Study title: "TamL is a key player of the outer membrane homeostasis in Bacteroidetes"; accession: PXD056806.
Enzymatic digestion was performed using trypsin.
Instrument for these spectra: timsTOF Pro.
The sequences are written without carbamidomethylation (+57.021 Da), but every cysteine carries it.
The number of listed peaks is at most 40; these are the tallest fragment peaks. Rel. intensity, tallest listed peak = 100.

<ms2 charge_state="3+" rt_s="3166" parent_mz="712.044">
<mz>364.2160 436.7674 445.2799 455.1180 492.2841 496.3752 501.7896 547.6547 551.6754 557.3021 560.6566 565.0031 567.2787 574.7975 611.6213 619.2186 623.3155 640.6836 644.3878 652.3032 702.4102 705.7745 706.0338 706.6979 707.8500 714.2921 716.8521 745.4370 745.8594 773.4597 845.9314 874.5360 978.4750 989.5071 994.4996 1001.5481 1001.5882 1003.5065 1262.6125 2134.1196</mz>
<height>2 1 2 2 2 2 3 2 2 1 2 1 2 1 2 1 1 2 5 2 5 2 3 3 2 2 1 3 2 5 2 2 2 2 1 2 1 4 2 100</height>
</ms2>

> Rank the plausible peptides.
RIFNLTGSDEEVAKEAINK
Assignment confidence: 99%

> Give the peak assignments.
  364.2160 b6-H2O++
  436.7674 y8++
  445.2799 y4+
  492.2841 y9-H2O++
  557.3021 y5-NH3+
  567.2787 b10++
  623.3155 y11++
  644.3878 b5+
  702.4102 y6+
  706.0338 precursor-H2O+++
  707.8500 b13-H2O++
  716.8521 b13++
  745.4370 b6+
  745.8594 y14++
  773.4597 y7+
  989.5071 y18++
  994.4996 b18++
  1001.5481 y9+
  1262.6125 b11+

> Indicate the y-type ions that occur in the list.
y4, y6, y7, y8, y9, y11, y14 and y18.

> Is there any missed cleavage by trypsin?
The count is 2, after R1 and K14.

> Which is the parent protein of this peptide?
NADP-dependent alcohol dehydrogenase (SAMN05444388_10952, A0A1M5RZC6), residues 308 to 326.

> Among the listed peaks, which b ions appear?
b5, b6, b10, b11, b13 and b18.